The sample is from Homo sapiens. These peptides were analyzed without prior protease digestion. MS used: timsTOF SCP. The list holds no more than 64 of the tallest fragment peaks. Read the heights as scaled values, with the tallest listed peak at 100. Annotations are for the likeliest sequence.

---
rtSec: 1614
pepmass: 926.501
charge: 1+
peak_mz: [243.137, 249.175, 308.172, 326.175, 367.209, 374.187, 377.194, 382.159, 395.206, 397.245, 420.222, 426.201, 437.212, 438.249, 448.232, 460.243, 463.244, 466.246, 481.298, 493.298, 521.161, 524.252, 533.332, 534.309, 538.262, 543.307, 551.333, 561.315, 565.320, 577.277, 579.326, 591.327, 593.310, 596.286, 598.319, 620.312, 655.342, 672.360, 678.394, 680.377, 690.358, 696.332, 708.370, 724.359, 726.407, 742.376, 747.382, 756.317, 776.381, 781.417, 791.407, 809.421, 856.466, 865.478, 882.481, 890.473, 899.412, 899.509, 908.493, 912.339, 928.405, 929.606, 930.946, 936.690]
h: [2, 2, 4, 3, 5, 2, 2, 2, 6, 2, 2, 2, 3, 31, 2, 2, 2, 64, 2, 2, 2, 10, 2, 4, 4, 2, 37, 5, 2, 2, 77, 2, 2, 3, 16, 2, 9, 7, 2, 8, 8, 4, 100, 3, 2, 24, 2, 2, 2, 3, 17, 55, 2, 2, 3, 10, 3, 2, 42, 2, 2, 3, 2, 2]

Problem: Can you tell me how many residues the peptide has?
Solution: 9 residues long.

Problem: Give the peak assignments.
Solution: 598.319 = y5+, 655.342 = y6+ +G, 742.376 = y7+ +S, 466.246 = b5+, 579.326 = b6+ +L, 708.370 = b7+ +E, 809.421 = b8+ +T, 724.359 = y7-H2O+, 448.232 = b5-H2O+, 561.315 = b6-H2O+, 690.358 = b7-H2O+, 791.407 = b8-H2O+, 438.249 = a5+, 551.333 = a6+, 680.377 = a7+, 781.417 = a8+, 908.493 = precursor-H2O+, 243.137 = int LE, 308.172 = int GHL, 395.206 = int LSGH, 437.212 = int GHLE

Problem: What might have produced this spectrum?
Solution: ALSGHLETV, 0.99

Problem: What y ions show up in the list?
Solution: y5, y6 and y7.

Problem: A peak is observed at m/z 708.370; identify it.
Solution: For m/z 708.370, the assignment is b7+: the first 7 residues (ALSGHLE), charge 1+.

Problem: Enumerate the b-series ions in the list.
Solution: b5, b6, b7 and b8.

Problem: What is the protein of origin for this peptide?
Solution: Annexin A2 (ANXA2, P07355), residues 90 to 98 (other genes whose proteins hold it: 1).